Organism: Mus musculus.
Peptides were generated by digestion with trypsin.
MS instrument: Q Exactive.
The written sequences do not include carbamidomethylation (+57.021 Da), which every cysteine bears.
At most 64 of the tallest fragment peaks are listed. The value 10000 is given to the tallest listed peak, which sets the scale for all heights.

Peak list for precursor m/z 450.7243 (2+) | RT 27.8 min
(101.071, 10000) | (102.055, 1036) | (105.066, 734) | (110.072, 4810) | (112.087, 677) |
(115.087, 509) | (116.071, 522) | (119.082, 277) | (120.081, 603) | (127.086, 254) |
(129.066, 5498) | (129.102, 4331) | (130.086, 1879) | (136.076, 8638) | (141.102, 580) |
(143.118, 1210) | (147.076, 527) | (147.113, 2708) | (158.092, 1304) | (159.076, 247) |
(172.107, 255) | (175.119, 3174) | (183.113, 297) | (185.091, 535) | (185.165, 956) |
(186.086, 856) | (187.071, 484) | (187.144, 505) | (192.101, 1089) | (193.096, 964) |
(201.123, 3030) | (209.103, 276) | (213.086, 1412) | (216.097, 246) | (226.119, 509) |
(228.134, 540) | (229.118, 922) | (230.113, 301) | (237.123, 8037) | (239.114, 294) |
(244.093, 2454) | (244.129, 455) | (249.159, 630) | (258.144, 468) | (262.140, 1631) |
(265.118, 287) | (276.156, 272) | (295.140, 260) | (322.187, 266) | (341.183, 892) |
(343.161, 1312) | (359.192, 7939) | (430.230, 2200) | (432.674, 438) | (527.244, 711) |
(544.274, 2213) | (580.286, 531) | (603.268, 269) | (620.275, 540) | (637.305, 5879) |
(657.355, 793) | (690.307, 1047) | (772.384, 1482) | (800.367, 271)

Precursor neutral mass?
899.434 Da, the result of (m/z minus 1.00728) times 2.

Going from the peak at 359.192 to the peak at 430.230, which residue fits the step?
The two peaks differ by 71.038; this matches alanine (A), residue mass 71.037.

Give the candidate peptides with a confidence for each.
GADINAPDK
Confidence: 0.99

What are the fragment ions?
101.071	a2
359.192	y3
129.066	b2
129.102	y1-H2O
147.113	y1
244.093	b3
544.274	y5
430.230	y4
130.086	y1-NH3
262.140	y2
772.384	y7
343.161	int. DIN
341.183	y3-H2O
657.355	y6
527.244	y5-NH3
244.129	y2-H2O
216.097	a3

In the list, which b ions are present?
b2 and b3.

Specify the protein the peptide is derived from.
Myotrophin (Mtpn, P62774), residues 58 to 66.